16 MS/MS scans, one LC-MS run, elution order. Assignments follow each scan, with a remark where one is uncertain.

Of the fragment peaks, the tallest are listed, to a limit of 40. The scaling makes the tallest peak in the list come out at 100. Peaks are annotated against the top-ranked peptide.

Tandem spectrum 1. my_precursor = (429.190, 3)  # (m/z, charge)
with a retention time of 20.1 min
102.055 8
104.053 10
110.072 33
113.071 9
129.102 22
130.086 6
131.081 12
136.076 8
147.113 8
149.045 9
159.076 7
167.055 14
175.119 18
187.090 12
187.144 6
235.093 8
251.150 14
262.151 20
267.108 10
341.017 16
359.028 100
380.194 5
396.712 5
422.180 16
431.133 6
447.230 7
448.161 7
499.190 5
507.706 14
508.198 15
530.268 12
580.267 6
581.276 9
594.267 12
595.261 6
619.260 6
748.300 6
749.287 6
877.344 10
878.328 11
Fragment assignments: 175.119 = y1 +R | 262.151 = y2 +S | 422.180 = y3 +C(+57.02) | 619.260 = y5 +NT(-18.01) | 748.300 = y6 +E | 877.344 = y7 +E | 507.706 = y8²⁺ +H | 159.076 = b2 +GT | 499.190 = y8-NH3²⁺ | 131.081 = a2 | 380.194 = internal LHE | 102.055 = Imm-E | 110.072 = Imm-H
Best hit: GTLHEENT(-18.01)C(+57.02)SR
Assignment confidence: 70%
Alternatives: GTLHEE(-18.01)NTC(+57.02)SR (prob. 10%); GTLHE(-18.01)ENTC(+57.02)SR (prob. 5%)
Too few site-determining ions to place the modification firmly.
From protein: Integrin beta-3 (Itgb3, O54890)

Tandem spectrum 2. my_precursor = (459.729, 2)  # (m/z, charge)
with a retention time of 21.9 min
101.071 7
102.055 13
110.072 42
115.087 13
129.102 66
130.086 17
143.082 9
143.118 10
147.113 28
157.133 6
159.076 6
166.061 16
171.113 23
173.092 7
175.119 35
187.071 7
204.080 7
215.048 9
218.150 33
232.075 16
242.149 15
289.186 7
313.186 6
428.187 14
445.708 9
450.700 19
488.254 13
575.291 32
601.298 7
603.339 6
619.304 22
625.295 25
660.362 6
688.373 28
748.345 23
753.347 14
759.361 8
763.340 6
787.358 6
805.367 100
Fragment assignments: 147.113 = y1 +K | 218.150 = y2 +A | 289.186 = y3 +A | 619.304 = y6 +S(+27.99)TN | 748.345 = y7 +E | 805.367 = y8 +G | 171.113 = b2 +LG | 129.102 = y1-H2O | 130.086 = y1-NH3 | 601.298 = y6-H2O | 787.358 = y8-H2O | 143.118 = a2 | 102.055 = Imm-E
Best hit: LGES(+27.99)TNAAK
Assignment confidence: 55%
Alternatives: LGEST(+27.99)NAAK (prob. 30%)
Too few site-determining ions to place the modification firmly.
From protein: Sideroflexin-1 (Sfxn1, Q99JR1)

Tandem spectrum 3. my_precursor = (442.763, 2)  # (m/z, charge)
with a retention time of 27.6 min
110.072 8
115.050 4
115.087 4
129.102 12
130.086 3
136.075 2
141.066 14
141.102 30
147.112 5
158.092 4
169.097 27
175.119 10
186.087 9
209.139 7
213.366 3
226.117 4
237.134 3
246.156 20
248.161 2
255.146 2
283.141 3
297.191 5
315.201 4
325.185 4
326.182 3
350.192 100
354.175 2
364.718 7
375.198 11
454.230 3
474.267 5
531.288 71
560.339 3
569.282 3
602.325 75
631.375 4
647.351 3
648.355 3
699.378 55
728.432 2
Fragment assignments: 147.112 = y1 +K | 248.161 = y2 +T | 560.339 = y6 | 631.375 = y7 +A | 728.432 = y8 +P | 364.718 = y8²⁺ | 325.185 = b3 +K(+27.99)PA | 130.086 = y1-NH3 | 129.102 = a1 | 297.191 = a3
Best hit: K(+27.99)PAAAAVTK
Assignment confidence: 40%
Alternatives: none

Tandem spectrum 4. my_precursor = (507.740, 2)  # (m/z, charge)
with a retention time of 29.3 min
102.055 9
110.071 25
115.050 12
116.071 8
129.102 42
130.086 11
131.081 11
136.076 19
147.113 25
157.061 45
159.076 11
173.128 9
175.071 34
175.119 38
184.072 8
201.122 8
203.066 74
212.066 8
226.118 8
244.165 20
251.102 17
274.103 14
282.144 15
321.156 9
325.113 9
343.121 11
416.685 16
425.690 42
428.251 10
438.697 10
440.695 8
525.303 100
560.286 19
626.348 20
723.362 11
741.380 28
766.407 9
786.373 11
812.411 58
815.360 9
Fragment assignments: 147.113 = y1 +K | 244.165 = y2 +P | 428.251 = y4 +PS | 525.303 = y5 +P | 626.348 = y6 +T | 741.380 = y7 +S(+27.99) | 812.411 = y8 +A | 203.066 = b2 +SD | 274.103 = b3 +A | 129.102 = y1-H2O | 130.086 = y1-NH3 | 723.362 = y7-H2O | 175.071 = a2 | 282.144 = internal PPS
Best hit: SDAS(+27.99)TPPSPK
Assignment confidence: 85%
Alternatives: none
Chemical formula: C42H67N11O18; Theoretical neutral mass: 1013.4666 Da; Share of listed intensity explained: 54%; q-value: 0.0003; From protein: Calnexin (Canx, P35564)

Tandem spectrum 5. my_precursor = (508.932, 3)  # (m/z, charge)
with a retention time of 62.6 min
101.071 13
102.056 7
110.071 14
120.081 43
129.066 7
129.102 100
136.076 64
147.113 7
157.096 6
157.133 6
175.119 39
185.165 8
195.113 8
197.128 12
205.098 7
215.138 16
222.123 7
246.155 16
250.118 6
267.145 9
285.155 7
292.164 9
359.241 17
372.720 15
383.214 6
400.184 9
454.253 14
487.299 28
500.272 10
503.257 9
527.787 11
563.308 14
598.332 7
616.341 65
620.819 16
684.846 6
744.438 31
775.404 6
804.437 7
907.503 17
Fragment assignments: 175.119 = y1 +R | 246.155 = y2 +A | 359.241 = y3 +L | 487.299 = y4 +Q | 616.341 = y5 +E | 744.438 = y6 +K | 372.720 = y6²⁺ | 907.503 = y7 +Y | 454.253 = y7²⁺ | 527.787 = y8²⁺ +F | 563.308 = y9²⁺ +A | 620.819 = y10²⁺ +D | 684.846 = y11²⁺ +Q | 157.096 = b1 +(+27.99)-K | 285.155 = b2 +Q | 400.184 = b3 +D | 598.332 = y5-H2O | 267.145 = b2-H2O | 129.102 = a1 | 503.257 = precursor-NH3³⁺ | 292.164 = internal YK | 101.071 = Imm-Q | 102.056 = Imm-E | 120.081 = Imm-F | 136.076 = Imm-Y
Best hit: (+27.99)-KQDAFYKEQLAR
Assignment confidence: 85%
Alternatives: K(+27.99)QDAFYKEQLAR (prob. 5%)
Too few site-determining ions to place the modification firmly.
Chemical formula: C68H105N19O21; Theoretical neutral mass: 1523.7732 Da; Share of listed intensity explained: 82%; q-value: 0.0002; From protein: MICOS complex subunit Mic19 (Chchd3, Q9CRB9)

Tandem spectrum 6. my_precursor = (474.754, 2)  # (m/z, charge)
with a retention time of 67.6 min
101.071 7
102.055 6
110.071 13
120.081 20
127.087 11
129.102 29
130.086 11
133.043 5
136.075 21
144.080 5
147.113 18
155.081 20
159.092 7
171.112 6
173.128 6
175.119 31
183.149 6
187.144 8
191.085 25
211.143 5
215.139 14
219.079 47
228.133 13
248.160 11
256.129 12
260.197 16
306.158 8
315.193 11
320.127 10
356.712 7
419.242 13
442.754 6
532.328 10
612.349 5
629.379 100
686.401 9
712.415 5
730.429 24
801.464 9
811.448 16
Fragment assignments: 175.119 = y1 +R | 306.158 = y2 +M | 419.242 = y3 +L | 532.328 = y4 +L | 629.379 = y5 +P | 315.193 = y5²⁺ | 730.429 = y6 +T | 801.464 = y7 +A | 219.079 = b2 +M(+15.99)A | 320.127 = b3 +T | 612.349 = y5-NH3 | 712.415 = y6-H2O | 356.712 = y6-H2O²⁺ | 155.081 = b2-CH4SO | 256.129 = b3-CH4SO | 191.085 = a2 | 442.754 = precursor-CH4SO²⁺ | 183.149 = internal PL-CO | 211.143 = internal PL
Best hit: M(+15.99)ATPLLMR
Assignment confidence: 99%
Alternatives: none
Chemical formula: C40H73N11O11S2; Theoretical neutral mass: 947.4932 Da; Share of listed intensity explained: 58%; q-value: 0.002; From protein: H-2 class II histocompatibility antigen gamma chain (Cd74, P04441)

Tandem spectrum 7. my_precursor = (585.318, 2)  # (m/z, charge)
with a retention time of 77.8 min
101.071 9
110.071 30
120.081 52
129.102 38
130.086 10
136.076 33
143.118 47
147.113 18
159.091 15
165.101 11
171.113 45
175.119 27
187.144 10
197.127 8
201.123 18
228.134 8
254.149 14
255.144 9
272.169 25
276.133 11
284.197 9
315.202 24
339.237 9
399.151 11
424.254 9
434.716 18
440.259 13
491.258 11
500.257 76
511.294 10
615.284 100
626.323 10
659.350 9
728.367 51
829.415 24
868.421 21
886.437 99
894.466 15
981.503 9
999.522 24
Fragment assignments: 175.119 = y1 +R | 272.169 = y2 +P | 500.257 = y4 +NN | 615.284 = y5 +N(+0.98) | 728.367 = y6 +L | 829.415 = y7 +T | 886.437 = y8 +G | 999.522 = y9 +L | 171.113 = b2 +GL | 284.197 = b3 +L | 255.144 = y2-NH3 | 868.421 = y8-H2O | 434.716 = y8-H2O²⁺ | 981.503 = y9-H2O | 491.258 = y9-H2O²⁺ | 424.254 = b5-H2O | 143.118 = a2
Best hit: GLLGTLN(+0.98)NNPR
Assignment confidence: 95%
Alternatives: none
Chemical formula: C49H84N16O17; Theoretical neutral mass: 1168.6200 Da; Share of listed intensity explained: 61%; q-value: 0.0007; From protein: Sushi domain-containing protein 2 (Susd2, Q9DBX3)

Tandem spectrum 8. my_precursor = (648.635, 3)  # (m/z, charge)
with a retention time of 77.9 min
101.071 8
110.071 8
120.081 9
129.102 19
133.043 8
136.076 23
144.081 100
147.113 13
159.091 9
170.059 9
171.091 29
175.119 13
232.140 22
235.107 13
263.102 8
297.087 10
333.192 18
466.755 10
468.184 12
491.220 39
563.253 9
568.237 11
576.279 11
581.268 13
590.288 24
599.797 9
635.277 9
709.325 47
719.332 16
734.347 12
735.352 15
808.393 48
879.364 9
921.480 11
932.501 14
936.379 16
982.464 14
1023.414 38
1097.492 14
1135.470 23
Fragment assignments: 175.119 = y1 +R | 232.140 = y2 +G | 491.220 = y5 +GSD | 590.288 = y6 +V | 719.332 = y7 +E | 879.364 = y8 +C(+57.02) | 936.379 = y9 +G | 1023.414 = y10 +S | 468.184 = b5 | 581.268 = b6 +I | 709.325 = b7 +Q | 808.393 = b8 +V | 921.480 = b9 +I | 563.253 = b6-H2O | 101.071 = Imm-Q | 110.071 = Imm-H | 133.043 = Imm-C(cam)
Best hit: (+27.99)-GGSHTIQVISGC(+57.02)EVGSDGR
Assignment confidence: 60%
Alternatives: GGS(+27.99)HTIQVISGC(+57.02)EVGSDGR (prob. 15%); GGSHT(+27.99)IQVISGC(+57.02)EVGSDGR (prob. 10%)
Too few site-determining ions to place the modification firmly.

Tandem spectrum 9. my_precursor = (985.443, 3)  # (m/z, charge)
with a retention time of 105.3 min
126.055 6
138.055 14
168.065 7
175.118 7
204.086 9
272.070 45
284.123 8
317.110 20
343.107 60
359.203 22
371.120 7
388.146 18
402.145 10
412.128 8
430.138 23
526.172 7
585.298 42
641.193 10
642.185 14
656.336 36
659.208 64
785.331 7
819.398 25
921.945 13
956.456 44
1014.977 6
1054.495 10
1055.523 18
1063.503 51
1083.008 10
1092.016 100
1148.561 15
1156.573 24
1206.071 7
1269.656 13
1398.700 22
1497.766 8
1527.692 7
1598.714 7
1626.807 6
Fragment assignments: 175.118 = y1 +R | 359.203 = y3 +PS | 585.298 = y5 +PE | 656.336 = y6 +A | 819.398 = y7 +Y | 956.456 = y8 +H | 1055.523 = y9 +V | 1156.573 = y10 +T | 1269.656 = y11 +L | 1398.700 = y12 +E | 1497.766 = y13 +V | 1626.807 = y14 +E | 921.945 = y16²⁺ +SE | 1014.977 = y18²⁺ +GE | 1063.503 = y19²⁺ +P | 1092.016 = y20²⁺ +G | 1148.561 = y21²⁺ +I | 1206.071 = y22²⁺ +D | 272.070 = b2 +C(+57.02)Q(-17.03) | 343.107 = b3 +A | 430.138 = b4 +S | 659.208 = b6 +ND | 1054.495 = y19-H2O²⁺ | 1083.008 = y20-H2O²⁺ | 412.128 = b4-H2O | 526.172 = b5-H2O | 641.193 = b6-H2O | 642.185 = b6-NH3 | 402.145 = a4 | 284.123 = internal PGE | 317.110 = internal SND | 388.146 = internal ASND
Best hit: C(+57.02)Q(-17.03)ASNDIGPGESEEVELTVHYAPEPSR
Assignment confidence: 75%
Alternatives: none

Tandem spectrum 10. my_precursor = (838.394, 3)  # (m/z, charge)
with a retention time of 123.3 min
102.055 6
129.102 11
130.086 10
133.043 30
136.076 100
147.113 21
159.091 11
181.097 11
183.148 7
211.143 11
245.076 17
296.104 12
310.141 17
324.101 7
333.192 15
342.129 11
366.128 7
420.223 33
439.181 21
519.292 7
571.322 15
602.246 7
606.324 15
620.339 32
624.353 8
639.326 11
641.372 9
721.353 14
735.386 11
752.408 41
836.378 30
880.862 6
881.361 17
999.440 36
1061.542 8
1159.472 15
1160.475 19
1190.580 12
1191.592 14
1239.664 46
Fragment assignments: 571.322 = y5 | 1239.664 = y11 | 620.339 = y11²⁺ | 245.076 = b2 +ED | 102.055 = a1 | 366.128 = internal DSY | 133.043 = Imm-C(cam) | 136.076 = Imm-Y
Best hit: EDLC(+57.02)FDSYMIPTNDLKPGELR
Assignment confidence: 60%
Alternatives: none

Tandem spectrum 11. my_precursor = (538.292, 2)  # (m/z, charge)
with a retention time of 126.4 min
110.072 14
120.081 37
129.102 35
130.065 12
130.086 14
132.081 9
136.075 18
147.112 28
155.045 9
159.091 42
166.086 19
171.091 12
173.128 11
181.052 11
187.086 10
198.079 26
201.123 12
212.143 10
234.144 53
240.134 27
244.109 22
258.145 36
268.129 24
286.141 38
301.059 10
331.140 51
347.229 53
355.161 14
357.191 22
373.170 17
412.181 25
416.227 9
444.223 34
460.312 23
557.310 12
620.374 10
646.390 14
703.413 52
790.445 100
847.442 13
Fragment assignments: 147.112 = y1 +K | 234.144 = y2 +S | 347.229 = y3 +L | 460.312 = y4 +I | 646.390 = y5 +W | 703.413 = y6 +G | 790.445 = y7 +S | 286.141 = b3 +(+27.99)-GSL | 373.170 = b4 +S | 129.102 = y1-H2O | 130.086 = y1-NH3 | 155.045 = b2-H2O | 268.129 = b3-H2O | 355.161 = b4-H2O | 412.181 = b5-H2O | 258.145 = a3 | 173.128 = internal SL-CO | 201.123 = internal SL | 244.109 = internal GW | 331.140 = internal SGW | 357.191 = internal GWI | 444.223 = internal LSGW | 159.091 = Imm-W
Best hit: (+27.99)-GSLSGWILSK
Assignment confidence: 85%
Alternatives: none
Chemical formula: C49H78N12O15; Theoretical neutral mass: 1074.5710 Da; Share of listed intensity explained: 74%; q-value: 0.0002; From protein: Calnexin (Canx, P35564)

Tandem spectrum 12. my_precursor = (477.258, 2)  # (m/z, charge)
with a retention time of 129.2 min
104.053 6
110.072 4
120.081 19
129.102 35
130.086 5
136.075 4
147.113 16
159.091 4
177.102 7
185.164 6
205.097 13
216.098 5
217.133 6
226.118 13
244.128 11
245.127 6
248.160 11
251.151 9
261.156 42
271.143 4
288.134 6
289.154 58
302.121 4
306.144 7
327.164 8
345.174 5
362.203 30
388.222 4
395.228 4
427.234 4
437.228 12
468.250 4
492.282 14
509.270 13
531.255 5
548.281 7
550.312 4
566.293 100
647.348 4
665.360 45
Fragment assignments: 147.113 = y1 +K | 261.156 = y2 +N | 362.203 = y3 +T | 509.270 = y4 +F | 566.293 = y5 +G | 665.360 = y6 +V | 289.154 = b2 +(+27.99)-FL | 388.222 = b3 +V | 129.102 = y1-H2O | 130.086 = y1-NH3 | 244.128 = y2-NH3 | 345.174 = y3-NH3 | 548.281 = y5-H2O | 647.348 = y6-H2O | 271.143 = b2-H2O | 427.234 = b4-H2O | 468.250 = precursor-H2O²⁺ | 177.102 = internal GF-CO | 205.097 = internal GF | 216.098 = internal TN | 288.134 = internal GFT-H2O | 306.144 = internal GFT | 120.081 = Imm-F
Best hit: (+27.99)-FLVGFTNK
Assignment confidence: 80%
Alternatives: none

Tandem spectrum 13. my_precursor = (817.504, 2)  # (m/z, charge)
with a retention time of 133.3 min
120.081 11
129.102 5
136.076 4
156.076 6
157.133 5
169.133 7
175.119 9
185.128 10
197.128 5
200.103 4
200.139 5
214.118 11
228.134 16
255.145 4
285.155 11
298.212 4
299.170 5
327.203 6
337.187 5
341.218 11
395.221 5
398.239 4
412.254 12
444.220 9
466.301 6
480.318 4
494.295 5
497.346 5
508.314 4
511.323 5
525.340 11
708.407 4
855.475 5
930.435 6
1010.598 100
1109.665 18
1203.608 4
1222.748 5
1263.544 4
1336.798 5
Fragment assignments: 175.119 = y1 +R | 1010.598 = y8 | 1109.665 = y9 +V | 1222.748 = y10 +L | 1336.798 = y11 +N | 185.128 = b2 +AL | 298.212 = b3 +L | 412.254 = b4 +N | 525.340 = b5 +L | 508.314 = b5-NH3 | 157.133 = a2 | 497.346 = a5 | 169.133 = internal VP-CO | 197.128 = internal VP | 200.139 = internal LN-CO | 228.134 = internal LN | 285.155 = internal QK(+27.99) | 327.203 = internal NLV | 341.218 = internal LLN
Best hit: ALLNLVPVQK(+27.99)ELLR
Assignment confidence: 35%
Alternatives: none

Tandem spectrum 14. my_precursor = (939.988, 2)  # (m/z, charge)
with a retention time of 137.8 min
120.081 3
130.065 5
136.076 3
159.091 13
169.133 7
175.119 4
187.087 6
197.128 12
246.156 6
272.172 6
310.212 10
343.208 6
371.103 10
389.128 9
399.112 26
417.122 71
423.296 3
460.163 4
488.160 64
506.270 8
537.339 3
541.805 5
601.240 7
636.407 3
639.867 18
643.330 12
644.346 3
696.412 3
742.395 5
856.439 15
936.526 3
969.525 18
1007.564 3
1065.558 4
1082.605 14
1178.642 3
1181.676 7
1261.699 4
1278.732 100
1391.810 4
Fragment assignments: 175.119 = y1 +R | 272.172 = y2 +P | 343.208 = y3 +A | 506.270 = y4 +Y | 643.330 = y5 +H | 742.395 = y6 +V | 856.439 = y7 +N | 969.525 = y8 +L | 1082.605 = y9 +I | 541.805 = y9²⁺ | 1181.676 = y10 +V | 1278.732 = y11 +P | 639.867 = y11²⁺ | 1391.810 = y12 +L | 696.412 = y12²⁺ | 417.122 = b3 +C(+39.99)SW | 488.160 = b4 +A | 601.240 = b5 +L | 1261.699 = y11-NH3 | 399.112 = b3-H2O | 389.128 = a3 | 460.163 = a4 | 169.133 = internal PV-CO | 197.128 = internal PV | 310.212 = internal LPV | 423.296 = internal LPVI | 537.339 = internal PVILN | 636.407 = internal PVILNV | 136.076 = Imm-Y | 159.091 = Imm-W
Best hit: C(+39.99)SWALPVILNVHYAPR
Assignment confidence: 70%
Alternatives: none

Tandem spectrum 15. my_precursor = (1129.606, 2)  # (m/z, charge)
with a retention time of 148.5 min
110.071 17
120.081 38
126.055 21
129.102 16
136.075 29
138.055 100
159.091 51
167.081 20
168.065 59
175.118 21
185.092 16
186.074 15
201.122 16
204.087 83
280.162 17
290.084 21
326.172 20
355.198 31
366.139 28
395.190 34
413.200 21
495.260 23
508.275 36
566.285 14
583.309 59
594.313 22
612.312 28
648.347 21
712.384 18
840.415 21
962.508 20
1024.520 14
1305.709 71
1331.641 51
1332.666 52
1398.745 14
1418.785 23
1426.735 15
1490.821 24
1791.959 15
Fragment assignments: 495.260 = y4 | 594.313 = y5 +V | 1024.520 = y9 | 1305.709 = y12 +PAL | 1418.785 = y13 +L | 326.172 = b3 +(+27.99)-SLP | 413.200 = b4 +S | 583.309 = b6 +LG | 840.415 = b8 +WA | 129.102 = y1-H2O | 395.190 = b4-H2O | 508.275 = b5-H2O | 201.122 = a2 | 355.198 = internal PSLG | 612.312 = internal PSLGWA | 120.081 = Imm-F | 159.091 = Imm-W
Best hit: (+27.99)-SLPSLGWALPALTTLDVSFNK
Assignment confidence: 35%
Alternatives: none

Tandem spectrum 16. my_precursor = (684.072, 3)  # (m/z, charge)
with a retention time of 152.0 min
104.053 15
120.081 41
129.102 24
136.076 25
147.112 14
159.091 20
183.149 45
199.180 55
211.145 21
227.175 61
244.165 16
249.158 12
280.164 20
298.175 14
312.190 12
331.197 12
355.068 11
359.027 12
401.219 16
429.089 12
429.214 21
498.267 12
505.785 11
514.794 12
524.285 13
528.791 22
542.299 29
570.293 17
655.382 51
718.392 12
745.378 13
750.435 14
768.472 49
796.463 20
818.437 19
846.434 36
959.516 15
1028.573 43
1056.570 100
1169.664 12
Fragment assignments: 147.112 = y1 +K | 244.165 = y2 +P | 331.197 = y3 +S | 745.378 = y6 +WLS(+27.99) | 846.434 = y7 +T | 959.516 = y8 +L | 1056.570 = y9 +P | 528.791 = y9²⁺ | 1169.664 = y10 +L | 227.175 = b2 +II | 768.472 = b7 | 129.102 = y1-H2O | 199.180 = a2 | 183.149 = internal LP-CO | 211.145 = internal LP | 280.164 = internal LPS-H2O | 298.175 = internal LPS | 312.190 = internal PLT | 401.219 = internal LTW | 429.214 = internal PSLM | 498.267 = internal PLTW | 542.299 = internal PSLML | 655.382 = internal PSLMLL | 104.053 = Imm-M | 159.091 = Imm-W
Best hit: IILPSLMLLPLTWLS(+27.99)SPK
Assignment confidence: 80%
Alternatives: none

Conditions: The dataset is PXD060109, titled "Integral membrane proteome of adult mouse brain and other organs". The biological source of the sample is Mus musculus. Sample conditions: genotype: wild type; material: spleen; extract: integral membrane fraction (carbonate-extracted); time: adult. Digestion: trypsin.